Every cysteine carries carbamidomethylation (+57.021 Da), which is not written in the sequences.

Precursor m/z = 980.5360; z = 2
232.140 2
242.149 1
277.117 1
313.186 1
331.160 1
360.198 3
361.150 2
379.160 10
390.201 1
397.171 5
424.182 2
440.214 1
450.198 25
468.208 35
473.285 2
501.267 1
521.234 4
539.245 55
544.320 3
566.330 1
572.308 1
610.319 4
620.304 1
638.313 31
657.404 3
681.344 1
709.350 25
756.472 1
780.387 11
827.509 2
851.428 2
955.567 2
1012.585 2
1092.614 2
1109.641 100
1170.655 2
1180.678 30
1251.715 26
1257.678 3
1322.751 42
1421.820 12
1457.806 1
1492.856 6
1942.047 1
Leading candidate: [-17.0265]-QPSTAAVAAAPGGAAVLALQGR
Chance of being right: 0.99
Formula: C85H142N26O27
Precursor error: +1.9 ppm
Matched intensity: 96%
Source protein: AT-hook motif nuclear-localized protein 19 (AHL19, Q9SR17)
Protein's organism: Arabidopsis thaliana
Neutral mass: 1959.057 Da
Stretches of unproven order: Q1-T4, G13-A14, G21-R22
Peak assignments: 232.140 (y2), 242.149 (int LQ), 313.186 (int ALQ), 331.160 (int STAA), 360.198 (y3), 379.160 (b4-H2O), 397.171 (b4), 440.214 (a5), 450.198 (b5-H2O), 468.208 (b5), 473.285 (y4), 521.234 (b6-H2O), 539.245 (b6), 544.320 (y5), 610.319 (a7), 620.304 (b7-H2O), 638.313 (b7), 657.404 (y6), 709.350 (b8), 756.472 (y7), 780.387 (b9), 827.509 (y8), 851.428 (b10), 955.567 (y10), 1012.585 (y11), 1092.614 (y12-NH3), 1109.641 (y12), 1180.678 (y13), 1251.715 (y14), 1322.751 (y15), 1421.820 (y16), 1492.856 (y17)

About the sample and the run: Sample from Arabidopsis thaliana. Recorded for this sample: strain: Col-0; material: root; treatment: biotin 150 µM, 1 h; extract: streptavidin pull-down of biotinylated proteins. The sample was digested using trypsin. Spectra were acquired on Q Exactive HF. Fragment peaks have been charge-reduced to 1+ wherever their charge could be determined.